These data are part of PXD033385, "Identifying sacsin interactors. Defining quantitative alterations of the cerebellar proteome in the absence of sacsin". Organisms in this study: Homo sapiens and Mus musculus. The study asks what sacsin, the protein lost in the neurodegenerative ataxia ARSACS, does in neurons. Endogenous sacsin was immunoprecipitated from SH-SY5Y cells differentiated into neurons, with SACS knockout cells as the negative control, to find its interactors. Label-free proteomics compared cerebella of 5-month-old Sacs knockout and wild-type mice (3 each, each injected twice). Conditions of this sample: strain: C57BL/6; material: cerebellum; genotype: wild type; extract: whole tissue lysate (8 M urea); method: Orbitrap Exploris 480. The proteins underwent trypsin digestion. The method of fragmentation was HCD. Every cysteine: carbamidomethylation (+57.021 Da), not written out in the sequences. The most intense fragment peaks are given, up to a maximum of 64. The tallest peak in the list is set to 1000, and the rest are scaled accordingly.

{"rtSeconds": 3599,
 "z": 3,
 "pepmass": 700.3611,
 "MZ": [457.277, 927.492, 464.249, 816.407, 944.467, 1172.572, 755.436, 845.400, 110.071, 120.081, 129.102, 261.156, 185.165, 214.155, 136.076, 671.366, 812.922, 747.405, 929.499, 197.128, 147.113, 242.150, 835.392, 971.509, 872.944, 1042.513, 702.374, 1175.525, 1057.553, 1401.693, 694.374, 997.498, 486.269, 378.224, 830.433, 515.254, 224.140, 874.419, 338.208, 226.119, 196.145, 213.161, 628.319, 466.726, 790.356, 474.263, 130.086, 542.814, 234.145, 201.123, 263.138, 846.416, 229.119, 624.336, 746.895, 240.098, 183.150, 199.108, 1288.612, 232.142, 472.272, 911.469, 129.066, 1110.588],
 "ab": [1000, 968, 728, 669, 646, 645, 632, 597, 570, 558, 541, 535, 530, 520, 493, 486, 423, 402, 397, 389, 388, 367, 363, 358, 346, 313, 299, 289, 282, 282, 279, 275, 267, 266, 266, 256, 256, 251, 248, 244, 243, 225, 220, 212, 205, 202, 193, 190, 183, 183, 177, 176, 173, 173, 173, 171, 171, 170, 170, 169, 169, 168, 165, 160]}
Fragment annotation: y2 at 232.142 | y7 at 755.436 | y7++ at 378.224 | y9 at 971.509 | y9++ at 486.269 | b2 at 229.119 | b7 at 835.392 | b8++ at 466.726 | b9++ at 515.254 | y12-NH3++ at 624.336 | a2 at 201.123 | prec-H2O+++ at 694.374 | imm. F at 120.081
Leading candidate: DLFSRSEPPVSEPLDVVGR
Confidence in the match: strong
Modifications: none | Matched intensity: 18% | Backbone bonds with an ion: 7 of 18 | From protein: Phosphofurin acidic cluster sorting protein 1 (Pacs1, Q8K212) | Measured neutral mass: 2098.061 Da